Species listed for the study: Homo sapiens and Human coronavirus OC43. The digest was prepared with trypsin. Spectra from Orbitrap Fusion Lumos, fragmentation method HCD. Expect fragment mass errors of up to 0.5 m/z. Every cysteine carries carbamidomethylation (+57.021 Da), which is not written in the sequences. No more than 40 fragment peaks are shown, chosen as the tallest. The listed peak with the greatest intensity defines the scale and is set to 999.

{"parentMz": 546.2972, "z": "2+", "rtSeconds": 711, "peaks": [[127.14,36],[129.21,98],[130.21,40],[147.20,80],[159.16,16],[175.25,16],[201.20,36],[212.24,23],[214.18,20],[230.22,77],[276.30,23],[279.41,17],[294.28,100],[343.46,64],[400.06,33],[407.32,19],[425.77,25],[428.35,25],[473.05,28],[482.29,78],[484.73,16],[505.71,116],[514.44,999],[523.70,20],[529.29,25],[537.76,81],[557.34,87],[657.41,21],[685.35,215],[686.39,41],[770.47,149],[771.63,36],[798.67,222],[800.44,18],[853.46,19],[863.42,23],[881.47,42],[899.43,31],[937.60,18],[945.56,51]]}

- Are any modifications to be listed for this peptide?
  Yes; oxidation on M8.

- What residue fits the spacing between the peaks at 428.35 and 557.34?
  A residue mass of 129.04, that of glutamate (E), matches the observed gap of 128.99.

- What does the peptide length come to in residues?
  Residues: 9.

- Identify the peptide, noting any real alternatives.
  RGTLEQIM(ox)K
Probability: 99%

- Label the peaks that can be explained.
  129.21 [a_1 or y_1-18]; 147.20 [y_1]; 214.18 [b_2]; 276.30 [y_2-18]; 294.28 [y_2]; 407.32 [y_3]; 428.35 [b_4]; 529.29 [a_5]; 557.34 [b_5]; 657.41 [a_6]; 685.35 [b_6]; 686.39 [b_6 13C]; 770.47 [a_7]; 798.67 [b_7]; 945.56 [b_8]

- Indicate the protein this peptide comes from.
  Serine/threonine-protein kinase MARK2 (MARK2, Q7KZI7, Homo sapiens), residues 292 to 300 (shared; other genes: 1).

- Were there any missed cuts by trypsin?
  Number missed: 1, directly after R1.

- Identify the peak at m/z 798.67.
  At m/z 798.67: b_7, corresponding to the first 7 residues (RGTLEQI), charge 1+.